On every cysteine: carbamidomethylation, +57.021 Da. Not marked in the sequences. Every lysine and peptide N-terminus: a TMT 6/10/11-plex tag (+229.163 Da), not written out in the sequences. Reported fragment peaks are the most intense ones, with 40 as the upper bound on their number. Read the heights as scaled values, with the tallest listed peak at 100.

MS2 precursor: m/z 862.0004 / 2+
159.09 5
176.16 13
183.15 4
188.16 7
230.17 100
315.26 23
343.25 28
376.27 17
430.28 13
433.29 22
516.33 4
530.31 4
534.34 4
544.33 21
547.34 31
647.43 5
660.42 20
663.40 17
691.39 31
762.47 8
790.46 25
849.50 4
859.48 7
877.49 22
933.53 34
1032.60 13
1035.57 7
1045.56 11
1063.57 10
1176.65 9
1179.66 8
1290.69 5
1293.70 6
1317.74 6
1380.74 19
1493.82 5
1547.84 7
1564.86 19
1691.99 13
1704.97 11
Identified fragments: {"159.09": "imm W", "230.17": "whole tag", "315.26": "a1+", "343.25": "b1+", "376.27": "y1+", "430.28": "b2+", "433.29": "y2+", "516.33": "a3+", "530.31": "y3-NH3+", "544.33": "b3+", "547.34": "y3+", "660.42": "y4+", "663.40": "a4+", "691.39": "b4+", "762.47": "a5+", "790.46": "b5+", "849.50": "a6+", "859.48": "b6-H2O+", "877.49": "b6+", "933.53": "y6+", "1032.60": "y7+", "1035.57": "a7+", "1045.56": "b7-H2O+", "1063.57": "b7+", "1176.65": "b8+", "1179.66": "y8+", "1290.69": "b9+", "1293.70": "y9+", "1380.74": "y10+"}
Match: ISNFVSWINGK
ID confidence: 0.99
PTMs: only the fixed ones
Formula: C75[13C]8H129N17[15N]2O20
Calculated monoisotopic mass: 1721.9870 Da
Cleavages seen: 10 of 10
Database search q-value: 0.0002
Protein's organism: Nematostella vectensis

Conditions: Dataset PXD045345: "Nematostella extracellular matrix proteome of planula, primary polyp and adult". The origin of the sample is Nematostella vectensis. Sample details: material: decellularized mesoglea (extracellular matrix). The protein sample was treated with trypsin for digestion. The instrument was Q Exactive.